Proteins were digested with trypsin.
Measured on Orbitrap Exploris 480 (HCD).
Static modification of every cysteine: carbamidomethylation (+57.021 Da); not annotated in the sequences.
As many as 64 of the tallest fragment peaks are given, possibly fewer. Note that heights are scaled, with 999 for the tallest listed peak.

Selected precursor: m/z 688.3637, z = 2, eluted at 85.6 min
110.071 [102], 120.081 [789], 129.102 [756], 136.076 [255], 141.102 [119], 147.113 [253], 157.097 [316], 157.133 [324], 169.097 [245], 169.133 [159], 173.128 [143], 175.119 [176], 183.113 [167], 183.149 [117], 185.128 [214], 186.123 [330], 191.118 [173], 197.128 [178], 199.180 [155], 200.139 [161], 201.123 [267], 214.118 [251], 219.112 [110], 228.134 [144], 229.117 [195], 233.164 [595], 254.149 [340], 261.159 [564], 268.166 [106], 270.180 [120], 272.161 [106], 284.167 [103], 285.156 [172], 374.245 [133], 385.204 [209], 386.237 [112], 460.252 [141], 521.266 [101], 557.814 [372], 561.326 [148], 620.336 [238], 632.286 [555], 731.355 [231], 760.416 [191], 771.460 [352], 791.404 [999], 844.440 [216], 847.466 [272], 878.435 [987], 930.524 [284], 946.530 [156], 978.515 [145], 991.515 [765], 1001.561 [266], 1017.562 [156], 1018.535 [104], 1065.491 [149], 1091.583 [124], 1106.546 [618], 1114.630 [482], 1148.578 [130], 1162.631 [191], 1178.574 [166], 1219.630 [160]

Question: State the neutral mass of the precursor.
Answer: The neutral mass is 1374.713 Da, from (m/z − 1.00728) × 2.

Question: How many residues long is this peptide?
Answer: Residues: 12.

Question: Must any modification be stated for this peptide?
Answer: No modification to report.

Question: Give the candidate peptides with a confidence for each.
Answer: GVLDLSPNEYLR
Confidence: 0.99

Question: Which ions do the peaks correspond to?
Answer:
* 129.102 = a2
* 136.076 = immonium Y
* 157.097 = b2
* 175.119 = y1
* 270.180 = b3
* 385.204 = b4
* 791.404 = y6
* 878.435 = y7
* 991.515 = y8
* 1106.546 = y9
* 1219.630 = y10
Further peaks fit a co-eluting peptide: FATEIKEMDINPLLATEK/3 at m/z 688.36, with y1 147.113, b2 219.112, y5 561.326, y7 771.460, b9 1065.491, b10 1178.574